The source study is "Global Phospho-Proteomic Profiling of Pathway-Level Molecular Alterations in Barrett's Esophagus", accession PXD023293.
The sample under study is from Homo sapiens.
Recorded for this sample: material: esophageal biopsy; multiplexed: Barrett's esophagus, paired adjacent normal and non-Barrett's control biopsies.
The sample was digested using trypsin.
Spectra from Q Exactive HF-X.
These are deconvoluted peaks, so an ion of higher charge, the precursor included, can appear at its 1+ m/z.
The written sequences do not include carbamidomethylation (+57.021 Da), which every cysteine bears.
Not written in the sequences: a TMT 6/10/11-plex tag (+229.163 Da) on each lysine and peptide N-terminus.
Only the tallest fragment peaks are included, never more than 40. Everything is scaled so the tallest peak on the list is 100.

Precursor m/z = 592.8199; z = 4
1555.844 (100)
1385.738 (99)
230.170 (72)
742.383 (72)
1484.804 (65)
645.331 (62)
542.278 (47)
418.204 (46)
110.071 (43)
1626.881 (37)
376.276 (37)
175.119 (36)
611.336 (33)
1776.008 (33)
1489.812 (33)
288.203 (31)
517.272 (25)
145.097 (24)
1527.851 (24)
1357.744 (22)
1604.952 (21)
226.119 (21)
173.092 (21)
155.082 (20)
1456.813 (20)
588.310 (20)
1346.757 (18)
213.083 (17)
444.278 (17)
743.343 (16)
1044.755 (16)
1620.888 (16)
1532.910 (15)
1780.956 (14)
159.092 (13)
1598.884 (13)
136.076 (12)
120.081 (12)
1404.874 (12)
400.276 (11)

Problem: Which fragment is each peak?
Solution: 155.082 = internal PG; 159.092 = imm W; 175.119 = y1; 226.119 = internal APG; 230.170 = whole tag; 400.276 = b2; 418.204 = y4; 517.272 = y5; 588.310 = y6; 645.331 = y7; 742.383 = y8; 1357.744 = a10; 1385.738 = b10; 1456.813 = a11; 1484.804 = b11; 1527.851 = a12; 1555.844 = b12; 1598.884 = a13; 1626.881 = b13; 1780.956 = b15

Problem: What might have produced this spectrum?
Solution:
- AVVSQAWREEVAAPGAVGGER 99%

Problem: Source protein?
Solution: Protein FAM83H (FAM83H, Q6ZRV2), residues 763 to 783.

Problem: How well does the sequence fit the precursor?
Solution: The theoretical value, m/z 592.8197, yields a relative error of +0.3 ppm.

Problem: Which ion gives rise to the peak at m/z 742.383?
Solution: Identity of m/z 742.383: y8 - the last 8 residues (PGAVGGER), charge 1+.